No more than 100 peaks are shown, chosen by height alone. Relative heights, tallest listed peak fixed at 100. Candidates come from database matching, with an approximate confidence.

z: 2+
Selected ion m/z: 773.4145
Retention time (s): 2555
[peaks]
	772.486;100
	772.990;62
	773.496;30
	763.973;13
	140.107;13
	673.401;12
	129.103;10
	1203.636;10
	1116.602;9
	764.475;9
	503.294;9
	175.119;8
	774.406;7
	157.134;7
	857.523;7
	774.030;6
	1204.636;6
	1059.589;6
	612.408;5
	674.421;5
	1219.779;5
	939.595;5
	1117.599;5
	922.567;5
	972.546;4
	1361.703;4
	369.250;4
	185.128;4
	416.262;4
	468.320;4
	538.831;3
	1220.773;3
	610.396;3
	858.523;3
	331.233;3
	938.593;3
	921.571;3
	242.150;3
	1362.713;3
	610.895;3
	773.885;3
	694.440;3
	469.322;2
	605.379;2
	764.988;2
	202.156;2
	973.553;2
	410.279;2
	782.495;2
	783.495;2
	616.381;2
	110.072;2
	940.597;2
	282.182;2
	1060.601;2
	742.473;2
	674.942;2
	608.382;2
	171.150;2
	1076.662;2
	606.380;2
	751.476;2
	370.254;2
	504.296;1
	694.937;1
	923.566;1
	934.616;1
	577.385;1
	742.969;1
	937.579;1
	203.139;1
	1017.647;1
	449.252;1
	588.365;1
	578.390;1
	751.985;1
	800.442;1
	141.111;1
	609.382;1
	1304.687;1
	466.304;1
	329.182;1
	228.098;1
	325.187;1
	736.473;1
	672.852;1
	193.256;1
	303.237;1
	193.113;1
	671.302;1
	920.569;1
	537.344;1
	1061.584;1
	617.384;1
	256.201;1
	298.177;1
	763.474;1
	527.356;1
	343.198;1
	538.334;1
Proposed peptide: LAGTSGSDK[Propionyl]GLSGK[Propionyl]R [0.90]
Elemental formula: C64H112N20O24
Precursor mass error: -0.9 ppm
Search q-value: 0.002
Source protein: Thymocyte nuclear protein 1 (THYN1, Q9P016)
Protein's organism: Homo sapiens
Precursor neutral mass: 1544.814 Da
Order taken from the database: L1-A2, G13-K14
Peak identities: y6 at 673.401, y11 at 1203.636, y10 at 1116.602, y4 at 503.294, y1 at 175.119, a2 at 157.134, y7 at 857.523, y11 M+1 at 1204.636, y9 at 1059.589, y10 M+1 at 1117.599, y8 at 972.546, y13 at 1361.703, b2 at 185.128, y3 at 416.262, y7 M+1 at 858.523, b3 at 242.150, y13 M+1 at 1362.713, y8 M+1 at 973.553, y5 at 616.381, y9 M+1 at 1060.601, y4 M+1 at 504.296, y12 at 1304.687, internal SGK[Propionyl] at 329.182, b4-H2O at 325.187, b8-H2O at 671.302, y5 M+1 at 617.384, b4 at 343.198

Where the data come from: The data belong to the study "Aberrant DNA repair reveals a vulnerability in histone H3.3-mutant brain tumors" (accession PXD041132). The sample was taken from Homo sapiens. Conditions of this sample: strain: U2OS; material: cells (histone gel bands from total extract). The enzyme used for digestion was trypsin. Data were collected with HCD fragmentation on Q Exactive HF.